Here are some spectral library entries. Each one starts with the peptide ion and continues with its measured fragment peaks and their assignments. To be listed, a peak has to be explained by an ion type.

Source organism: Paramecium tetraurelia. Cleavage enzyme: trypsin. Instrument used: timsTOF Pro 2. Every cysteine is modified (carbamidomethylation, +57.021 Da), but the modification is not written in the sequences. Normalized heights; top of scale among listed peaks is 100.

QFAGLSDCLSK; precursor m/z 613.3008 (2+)
86.097, 73 (imm(L/I));
120.080, 20 (imm(F));
129.102, 39 (y1-H2O);
130.086, 12 (y1-NH3);
147.112, 28 (y1);
234.144, 25 (y2);
248.138, 42 (a2);
258.122, 12 (b2-H2O);
276.132, 11 (b2);
330.143, 34 (b3-NH3);
387.165, 20 (b4-NH3);
507.254, 23 (y4);
622.281, 14 (y5);
709.315, 100 (y6);
822.393, 23 (y7);
861.352, 19 (b8-H2O);
879.421, 64 (y8);
950.459, 60 (y9)
Match probability: 0.99

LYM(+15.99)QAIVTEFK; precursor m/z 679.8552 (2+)
120.081, 4 (imm(F));
129.102, 12 (y1-H2O);
130.086, 4 (y1-NH3);
136.075, 77 (imm(Y));
147.112, 14 (y1);
249.159, 100 (a2);
276.100, 22 (int M(+15.99)Q);
277.154, 32 (b2);
294.180, 53 (y2);
311.105, 19 (int YM(+15.99));
347.137, 19 (int M(+15.99)QA);
405.212, 12 (y3-H2O);
423.221, 12 (y3);
424.187, 10 (b3);
439.165, 5 (int YM(+15.99)Q);
460.221, 11 (int M(+15.99)QAI);
509.783, 6 (y9-CH4SO^2);
510.198, 9 (int YM(+15.99)QA);
524.268, 74 (y4);
533.264, 5 (y9-NH3^2);
541.780, 12 (y9^2);
559.287, 9 (b5-CH4SO);
623.332, 53 (y5);
647.848, 4 (p-CH4SO^2);
736.424, 75 (y6);
807.459, 97 (y7);
917.504, 7 (y8-H2O);
935.513, 96 (y8);
1018.553, 67 (y9-CH4SO);
1082.547, 77 (y9)
Match probability: 0.99